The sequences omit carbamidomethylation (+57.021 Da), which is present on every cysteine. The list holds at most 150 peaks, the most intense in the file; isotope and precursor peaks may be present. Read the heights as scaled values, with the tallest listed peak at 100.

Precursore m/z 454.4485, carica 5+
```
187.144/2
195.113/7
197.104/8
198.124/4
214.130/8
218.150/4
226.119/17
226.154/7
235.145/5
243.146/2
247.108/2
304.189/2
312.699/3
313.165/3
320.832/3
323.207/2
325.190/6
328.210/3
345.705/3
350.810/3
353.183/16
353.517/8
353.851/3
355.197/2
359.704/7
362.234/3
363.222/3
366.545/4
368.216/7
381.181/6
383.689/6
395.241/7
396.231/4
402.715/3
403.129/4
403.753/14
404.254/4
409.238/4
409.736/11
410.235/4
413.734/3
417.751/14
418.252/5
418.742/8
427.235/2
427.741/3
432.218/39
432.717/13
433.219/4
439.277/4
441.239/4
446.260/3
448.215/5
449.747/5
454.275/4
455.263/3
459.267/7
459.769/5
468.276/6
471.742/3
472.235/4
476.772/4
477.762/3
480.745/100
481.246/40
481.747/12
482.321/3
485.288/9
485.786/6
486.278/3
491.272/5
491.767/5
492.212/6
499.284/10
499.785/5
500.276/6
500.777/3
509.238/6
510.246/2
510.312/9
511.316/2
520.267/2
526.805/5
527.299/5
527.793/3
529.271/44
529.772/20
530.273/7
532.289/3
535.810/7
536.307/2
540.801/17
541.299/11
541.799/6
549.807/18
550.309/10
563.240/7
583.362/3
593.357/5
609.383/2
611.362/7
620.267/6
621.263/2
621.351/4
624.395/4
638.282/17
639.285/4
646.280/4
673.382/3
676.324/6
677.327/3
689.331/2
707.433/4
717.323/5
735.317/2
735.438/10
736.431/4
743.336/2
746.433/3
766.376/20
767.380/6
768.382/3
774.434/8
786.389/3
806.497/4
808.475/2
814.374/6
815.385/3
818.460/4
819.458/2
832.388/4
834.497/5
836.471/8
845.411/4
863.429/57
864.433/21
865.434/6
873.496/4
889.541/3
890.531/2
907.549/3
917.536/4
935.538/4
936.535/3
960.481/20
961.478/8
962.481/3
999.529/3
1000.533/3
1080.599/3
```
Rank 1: GRPKAPQVYTIPPPKEQM[+31.9898]AK (prob. 0.85)
Mods: dioxidation on M18 | Chemical formula: C101H166N28O29S | Theoretical neutral mass: 2267.2096 Da | Mass error: -1.5 ppm | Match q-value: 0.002 | Precursor neutral mass: 2267.206 Da | Stretches of unproven order: G1-R2, P3-K4, A19-K20
Peak identities: PP internal = 195.11; b2-NH3 = 197.10; PQ-CO internal = 198.12; b2 = 214.13; y2 = 218.15; PQ internal = 226.12; PK internal = 226.15; b6++ = 304.19; y8+++ = 320.83; PPK internal = 323.21; PQV internal = 325.19; y9+++ = 353.18; y9+++ iso1 = 353.52; y9+++ iso2 = 353.85; PKE internal = 355.20; b7-NH3++ = 359.70; b7++ = 368.22; y3 = 381.18; y6++ = 383.69; b8-NH3++ = 409.24; b8++ = 417.75; b8++ iso1 = 418.25; y7++ = 432.22; y7++ iso1 = 432.72; y7++ iso2 = 433.22; b4 = 439.28; y8-H2O++ = 471.74; y8-NH3++ = 472.24; y8++ = 480.75; y8++ iso1 = 481.25; y8++ iso2 = 481.75; a5 = 482.32; y4-NH3 = 492.21; b9++ = 499.28; b9++ iso1 = 499.79; y4 = 509.24; y4 iso1 = 510.25; b5 = 510.31; b5 iso1 = 511.32; y9-H2O++ = 520.27; y9++ = 529.27; y9++ iso1 = 529.77; y9++ iso2 = 530.27; b10-H2O++ = 540.80; b10-H2O++ iso1 = 541.30; b10-H2O++ iso2 = 541.80; b10++ = 549.81; b10++ iso1 = 550.31; y5-H2O = 620.27; y5 = 638.28; y5 iso1 = 639.29; PKEQM[+31.9898]A internal = 717.32; PPKEQM[+31.9898] internal = 743.34; y6 = 766.38; y6 iso1 = 767.38; y6 iso2 = 768.38; a8 = 806.50; b8 = 834.50; y7-H2O = 845.41; y7 = 863.43; y7 iso1 = 864.43; y7 iso2 = 865.43; y8 = 960.48; y8 iso1 = 961.48; y8 iso2 = 962.48; b10-H2O = 1080.60

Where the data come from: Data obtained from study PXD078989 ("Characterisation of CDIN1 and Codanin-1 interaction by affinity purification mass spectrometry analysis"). Origin (species): Homo sapiens. Sample details: strain: HUDEP-2. Protein digestion was performed with trypsin. Data were collected with HCD fragmentation on Q Exactive.